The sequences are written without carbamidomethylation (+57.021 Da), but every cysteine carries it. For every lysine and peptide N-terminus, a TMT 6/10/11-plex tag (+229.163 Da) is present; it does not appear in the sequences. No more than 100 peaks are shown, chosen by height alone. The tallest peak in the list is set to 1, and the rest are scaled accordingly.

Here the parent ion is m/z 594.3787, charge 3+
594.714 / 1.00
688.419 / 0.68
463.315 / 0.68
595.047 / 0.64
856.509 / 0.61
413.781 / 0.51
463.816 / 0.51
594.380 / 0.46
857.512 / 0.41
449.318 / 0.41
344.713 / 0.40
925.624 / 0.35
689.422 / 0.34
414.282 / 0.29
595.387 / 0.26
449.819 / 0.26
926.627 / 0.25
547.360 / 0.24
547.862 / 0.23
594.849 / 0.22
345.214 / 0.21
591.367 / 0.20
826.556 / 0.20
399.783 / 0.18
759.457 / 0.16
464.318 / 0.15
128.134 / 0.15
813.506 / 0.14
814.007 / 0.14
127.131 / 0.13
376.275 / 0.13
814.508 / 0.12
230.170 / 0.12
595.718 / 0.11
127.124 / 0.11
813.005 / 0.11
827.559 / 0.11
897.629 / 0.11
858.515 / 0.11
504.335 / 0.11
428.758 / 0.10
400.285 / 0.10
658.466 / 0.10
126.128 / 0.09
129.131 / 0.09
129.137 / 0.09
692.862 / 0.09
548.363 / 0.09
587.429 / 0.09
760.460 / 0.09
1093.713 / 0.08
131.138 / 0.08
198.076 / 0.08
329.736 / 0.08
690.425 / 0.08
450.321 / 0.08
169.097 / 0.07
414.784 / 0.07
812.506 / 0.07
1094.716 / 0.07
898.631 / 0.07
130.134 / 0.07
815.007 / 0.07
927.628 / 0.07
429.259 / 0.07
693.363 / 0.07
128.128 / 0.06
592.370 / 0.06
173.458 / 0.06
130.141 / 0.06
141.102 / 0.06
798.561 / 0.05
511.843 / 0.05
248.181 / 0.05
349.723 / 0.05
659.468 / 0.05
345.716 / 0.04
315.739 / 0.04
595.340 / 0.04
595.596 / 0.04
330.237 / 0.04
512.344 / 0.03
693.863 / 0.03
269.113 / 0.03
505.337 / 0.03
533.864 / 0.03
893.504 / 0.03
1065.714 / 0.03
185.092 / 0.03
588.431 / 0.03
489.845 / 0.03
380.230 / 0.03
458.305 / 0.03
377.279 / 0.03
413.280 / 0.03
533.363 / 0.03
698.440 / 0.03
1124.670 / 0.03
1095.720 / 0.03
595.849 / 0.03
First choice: KAPAVPAPSQK
Probability correct: 0.99
Competing matches: -
Chemical formula: C73[13C]12H144N17[15N]3O20 | Precursor error: -2.1 ppm | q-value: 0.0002 | Organism: Homo sapiens | Stretches of unproven order: P3-A4
Peak annotations:
| m/z | ion |
|---|---|
| 688.419 | y4 |
| 463.315 | b5²⁺ |
| 856.509 | y6 |
| 413.781 | b4²⁺ |
| 463.816 | b5²⁺ iso1 |
| 594.380 | precursor³⁺ |
| 857.512 | y6 iso1 |
| 344.713 | y4²⁺ |
| 925.624 | b5 |
| 689.422 | y4 iso1 |
| 414.282 | b4²⁺ iso1 |
| 926.627 | b5 iso1 |
| 547.360 | b7²⁺ |
| 547.862 | b7²⁺ iso1 |
| 345.214 | y4²⁺ iso1 |
| 591.367 | y3 |
| 826.556 | b4 |
| 759.457 | y5 |
| 464.318 | b5²⁺ iso2 |
| 128.134 | reporter ion |
| 127.131 | reporter ion |
| 376.275 | y1 |
| 230.170 | whole tag |
| 127.124 | reporter ion |
| 827.559 | b4 iso1 |
| 897.629 | a5 |
| 858.515 | y6 iso2 |
| 504.335 | y2 |
| 428.758 | y6²⁺ |
| 658.466 | b2 |
| 126.128 | reporter ion |
| 129.131 | reporter ion |
| 129.137 | reporter ion |
| 548.363 | b7²⁺ iso2 |
| 587.429 | b1 |
| 760.460 | y5 iso1 |
| 1093.713 | b7 |
| 131.138 | reporter ion |
| 329.736 | b2²⁺ |
| 690.425 | y4 iso2 |
| 169.097 | int(AP) |
| 414.784 | b4²⁺ iso2 |
| 1094.716 | b7 iso1 |
| 898.631 | a5 iso1 |
| 130.134 | reporter ion |
| 927.628 | b5 iso2 |
| 429.259 | y6²⁺ iso1 |
| 128.128 | reporter ion |
| 592.370 | y3 iso1 |
| 130.141 | reporter ion |
| 141.102 | int(AP-CO) |
| 798.561 | a4 |
| 511.843 | b6²⁺ |
| 659.468 | b2 iso1 |
| 345.716 | y4²⁺ iso2 |
| 330.237 | b2²⁺ iso1 |
| 512.344 | b6²⁺ iso1 |
| 505.337 | y2 iso1 |
| 1065.714 | a7 |
| 185.092 | int(PS) |
| 588.431 | b1 iso1 |
| 380.230 | y5²⁺ |
| 377.279 | y1 iso1 |
| 1095.720 | b7 iso2 |

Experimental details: Derived from Homo sapiens. Recorded for this sample: material: sperm from semen; clinical group: normal. The digesting enzyme was trypsin. The mass spectrometer used was Orbitrap Fusion, with HCD as the fragmentation method.